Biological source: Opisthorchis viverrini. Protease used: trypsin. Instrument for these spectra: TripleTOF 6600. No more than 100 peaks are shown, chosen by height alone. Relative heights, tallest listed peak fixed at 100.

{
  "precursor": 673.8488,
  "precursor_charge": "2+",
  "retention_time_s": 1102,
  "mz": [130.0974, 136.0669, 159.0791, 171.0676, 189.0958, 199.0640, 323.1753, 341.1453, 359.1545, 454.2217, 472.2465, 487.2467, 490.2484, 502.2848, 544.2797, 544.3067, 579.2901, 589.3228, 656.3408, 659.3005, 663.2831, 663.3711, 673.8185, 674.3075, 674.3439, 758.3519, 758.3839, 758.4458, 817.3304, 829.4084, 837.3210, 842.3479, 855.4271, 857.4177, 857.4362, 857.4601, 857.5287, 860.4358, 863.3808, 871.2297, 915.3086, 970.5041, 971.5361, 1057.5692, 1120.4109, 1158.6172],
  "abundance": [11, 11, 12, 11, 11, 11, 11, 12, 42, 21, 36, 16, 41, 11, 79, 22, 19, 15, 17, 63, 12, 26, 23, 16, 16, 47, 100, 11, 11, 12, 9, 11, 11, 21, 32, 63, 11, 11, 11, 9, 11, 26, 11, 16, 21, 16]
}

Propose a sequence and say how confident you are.
1. STTSLVVDGPSQR (high, 99%)

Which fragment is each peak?
b4-H2O (359.1545), b5-H2O (472.2465), y4 (487.2467), b5 (490.2484), y5 (544.2797), b6 (589.3228), y6 (659.3005), y7 (758.3839), y8 (857.4362), b9 (860.4358), y9 (970.5041), y10 (1057.5692), y11 (1158.6172)

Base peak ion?
m/z 758.3839: y7, the last 7 residues (VDGPSQR), charge 1+.

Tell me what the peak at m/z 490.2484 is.
The peak at m/z 490.2484 is b5: the first 5 residues (STTSL), charge 1+.

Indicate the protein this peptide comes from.
Trematode PH-like domain-containing protein (T265_14556, A0A074Z9M6), residues 205 to 217.

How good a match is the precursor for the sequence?
The expected m/z is 673.8492, making the error -0.5 ppm.